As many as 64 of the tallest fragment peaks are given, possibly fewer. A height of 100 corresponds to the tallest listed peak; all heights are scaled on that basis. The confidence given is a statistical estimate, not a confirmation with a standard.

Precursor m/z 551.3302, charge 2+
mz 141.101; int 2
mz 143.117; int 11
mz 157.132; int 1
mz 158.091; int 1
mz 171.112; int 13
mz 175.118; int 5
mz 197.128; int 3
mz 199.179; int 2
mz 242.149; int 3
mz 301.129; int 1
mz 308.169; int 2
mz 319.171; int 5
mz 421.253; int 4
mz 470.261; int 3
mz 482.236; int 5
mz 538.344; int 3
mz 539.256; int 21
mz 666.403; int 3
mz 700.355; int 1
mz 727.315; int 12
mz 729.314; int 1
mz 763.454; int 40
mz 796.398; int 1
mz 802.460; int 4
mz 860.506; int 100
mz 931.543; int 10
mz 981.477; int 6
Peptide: AVAPGLVRYR
Assignment confidence: 90%
PTMs: none
Elemental formula: C50H84N16O12
Calculated mass: 1100.6455 Da
Precursor mass error: +0.3 ppm
Intensity explained: 70%
Bond coverage: 4 of 9
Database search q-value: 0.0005
Peak identities:
mz 141.101; int 2; annotation unknown
mz 143.117; int 11; annotation a2
mz 157.132; int 1; annotation unknown
mz 158.091; int 1; annotation y1-NH3
mz 171.112; int 13; annotation b2
mz 175.118; int 5; annotation y1
mz 197.128; int 3; annotation unknown
mz 199.179; int 2; annotation unknown
mz 242.149; int 3; annotation b3
mz 301.129; int 1; annotation unknown
mz 308.169; int 2; annotation unknown
mz 319.171; int 5; annotation unknown
mz 421.253; int 4; annotation unknown
mz 470.261; int 3; annotation unknown
mz 482.236; int 5; annotation unknown
mz 538.344; int 3; annotation unknown
mz 539.256; int 21; annotation unknown
mz 666.403; int 3; annotation unknown
mz 700.355; int 1; annotation unknown
mz 727.315; int 12; annotation unknown
mz 729.314; int 1; annotation unknown
mz 763.454; int 40; annotation y6
mz 796.398; int 1; annotation unknown
mz 802.460; int 4; annotation unknown
mz 860.506; int 100; annotation y7
mz 931.543; int 10; annotation y8
mz 981.477; int 6; annotation unknown

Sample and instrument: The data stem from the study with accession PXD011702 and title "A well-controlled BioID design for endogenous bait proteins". The material is from Homo sapiens. The sample was digested using trypsin. Instrument = Q Exactive. Fragments with a clear isotope pattern were recalculated as singly charged ions.